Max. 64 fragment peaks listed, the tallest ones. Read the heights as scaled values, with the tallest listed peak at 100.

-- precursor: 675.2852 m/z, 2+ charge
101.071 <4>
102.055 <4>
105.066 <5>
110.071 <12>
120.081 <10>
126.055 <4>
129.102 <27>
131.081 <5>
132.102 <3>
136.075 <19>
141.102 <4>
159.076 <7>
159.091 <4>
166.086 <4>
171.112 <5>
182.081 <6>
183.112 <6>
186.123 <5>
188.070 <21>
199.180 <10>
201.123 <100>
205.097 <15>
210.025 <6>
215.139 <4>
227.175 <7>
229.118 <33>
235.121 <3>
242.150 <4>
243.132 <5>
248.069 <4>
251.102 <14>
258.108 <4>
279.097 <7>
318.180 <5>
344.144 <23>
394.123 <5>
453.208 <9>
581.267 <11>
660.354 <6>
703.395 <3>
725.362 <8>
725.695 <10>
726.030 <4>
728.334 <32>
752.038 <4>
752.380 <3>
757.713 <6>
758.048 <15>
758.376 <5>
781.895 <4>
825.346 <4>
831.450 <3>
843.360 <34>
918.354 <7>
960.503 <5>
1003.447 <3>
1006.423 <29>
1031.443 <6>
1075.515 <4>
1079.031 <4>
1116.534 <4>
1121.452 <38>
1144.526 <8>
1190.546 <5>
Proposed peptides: {"DLDYDFQRDY": 0.99}
Molecular formula: C60H80N14O22 | Theoretical neutral mass: 1348.5572 Da | Intensity explained: 54% | Bond coverage: 7 of 9 | Protein's organism: Homo sapiens | Observed mass: 1348.556 Da | Order not fixed by the main ion series: D1-L2, R8-D9
Fragment assignments: y1 (182.08), y3 (453.21), y4 (581.27), y5 (728.33), y6 (843.36), y7 (1006.42), y8 (1121.45), b2 (229.12), b3 (344.14), y2-18 (279.10), y6-18 (825.35), a2 (201.12), internal-DYD (394.12), imm Q (101.07), imm F (120.08), imm Y (136.08)

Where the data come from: The sample is from Homo sapiens. Experimental condition: material: prefrontal cortex, sarkosyl-insoluble filament extract; clinical group: FTLD-TDP type C; extract: sarkosyl-insoluble, chymotrypsin digest; fraction: 1. The protease here was chymotrypsin. The measurements used Q Exactive Plus as the mass spectrometer and HCD for fragmentation.